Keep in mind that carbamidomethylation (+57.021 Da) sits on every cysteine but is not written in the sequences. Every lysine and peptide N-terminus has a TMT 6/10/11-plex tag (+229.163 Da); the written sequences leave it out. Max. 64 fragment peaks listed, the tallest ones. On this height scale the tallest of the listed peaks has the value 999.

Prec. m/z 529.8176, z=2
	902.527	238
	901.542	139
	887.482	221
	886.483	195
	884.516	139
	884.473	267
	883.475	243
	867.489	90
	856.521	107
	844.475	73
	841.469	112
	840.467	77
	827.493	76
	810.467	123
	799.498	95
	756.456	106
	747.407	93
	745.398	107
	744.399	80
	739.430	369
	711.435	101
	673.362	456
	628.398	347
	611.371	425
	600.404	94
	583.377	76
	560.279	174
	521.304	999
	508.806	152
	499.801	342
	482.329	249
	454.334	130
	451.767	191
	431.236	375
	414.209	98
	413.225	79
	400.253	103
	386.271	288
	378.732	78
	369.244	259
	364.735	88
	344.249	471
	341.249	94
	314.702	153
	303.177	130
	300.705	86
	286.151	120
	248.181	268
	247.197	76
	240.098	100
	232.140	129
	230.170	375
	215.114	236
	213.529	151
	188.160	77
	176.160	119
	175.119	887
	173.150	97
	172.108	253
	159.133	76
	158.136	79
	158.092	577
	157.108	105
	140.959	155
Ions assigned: {"157.108": "y1-H2O+", "158.092": "y1-NH3+", "175.119": "y1+", "215.114": "y2-NH3+", "230.170": "cleaved tag", "232.140": "y2+", "286.151": "y3-NH3+", "303.177": "y3+", "378.732": "b4++", "386.271": "b1+", "413.225": "y4-H2O+", "414.209": "y4-NH3+", "431.236": "y4+", "482.329": "b2-NH3+", "521.304": "parent-NH3++", "560.279": "y5+", "600.404": "a3+", "611.371": "b3-NH3+", "628.398": "b3+", "673.362": "y6+", "739.430": "b4-NH3+", "756.456": "b4+", "799.498": "a5+", "810.467": "b5-NH3+", "827.493": "b5+", "856.521": "a6+", "867.489": "b6-NH3+", "884.516": "b6+"}
Peptide matches:
* RIEQAGR | 99%
Elemental formula: C41[13C]4H80N15[15N]O13
Theoretical neutral mass: 1057.6195 Da
Mass error: +1.1 ppm
Intensity explained: 57%
Bond coverage: 6 of 6
Protein match: WD repeat-containing protein 7 (Wdr7, Q920I9)
Residues: 1036-1042
Taxon: Mus musculus
Order not fixed by the main ion series: none

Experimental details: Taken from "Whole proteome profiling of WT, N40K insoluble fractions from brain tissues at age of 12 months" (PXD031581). Sampled organism(s): Mus musculus. Sample details: run type: fraction series; material: hippocampus; time: 12 months of age; extract: RIPA-insoluble fraction (8 M urea, 2% SDS); tmt mix: wild type and N40K transgenic; fraction: 32. Digestion protease: trypsin. Fragment spectra were generated by HCD and measured on Q Exactive HF.